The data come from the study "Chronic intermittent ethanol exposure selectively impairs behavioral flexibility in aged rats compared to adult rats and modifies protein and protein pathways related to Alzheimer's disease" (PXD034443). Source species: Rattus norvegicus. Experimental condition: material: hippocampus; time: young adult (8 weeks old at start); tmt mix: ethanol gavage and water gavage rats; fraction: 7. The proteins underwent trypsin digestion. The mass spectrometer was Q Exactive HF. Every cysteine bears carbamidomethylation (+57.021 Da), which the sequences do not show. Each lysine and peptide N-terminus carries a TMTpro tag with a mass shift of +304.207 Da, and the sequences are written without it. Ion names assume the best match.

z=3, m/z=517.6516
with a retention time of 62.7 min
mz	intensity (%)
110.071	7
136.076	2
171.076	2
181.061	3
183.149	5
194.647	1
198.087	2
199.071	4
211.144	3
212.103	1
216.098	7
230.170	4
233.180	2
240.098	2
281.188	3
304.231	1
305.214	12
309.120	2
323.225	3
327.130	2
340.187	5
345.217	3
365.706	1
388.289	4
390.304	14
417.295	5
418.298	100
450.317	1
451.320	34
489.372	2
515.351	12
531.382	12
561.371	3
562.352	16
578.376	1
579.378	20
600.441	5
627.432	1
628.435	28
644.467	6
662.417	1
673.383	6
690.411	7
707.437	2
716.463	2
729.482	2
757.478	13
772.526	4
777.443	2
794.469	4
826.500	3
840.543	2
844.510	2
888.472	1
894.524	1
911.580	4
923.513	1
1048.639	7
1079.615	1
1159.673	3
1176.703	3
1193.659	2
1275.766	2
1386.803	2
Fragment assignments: 451.320 y(1) +K, 579.378 y(2) +Q, 707.437 y(3) +Q, 794.469 y(4) +S, 923.513 y(5) +E, 418.298 b(1) +I, 515.351 b(2) +P, 628.435 b(3) +I, 757.478 b(4) +E, 844.510 b(5) +S, 561.371 y(2)-18, 562.352 y(2)-17, 690.411 y(3)-17, 777.443 y(4)-17, 826.500 b(5)-18, 390.304 a(1), 600.441 a(3), 729.482 a(4), 183.149 int. PI-28, 198.087 int. SQ-18, 211.144 int. PI, 216.098 int. SQ, 340.187 int. PIE, 305.214 whole tag
Ranking:
- IPIESQQK - near certain
Elemental formula: C57[13C]14H121N13[15N]4O20
Calculated monoisotopic mass: 1549.9325 Da
Intensity explained: 72%
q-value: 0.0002
Order taken from the database: none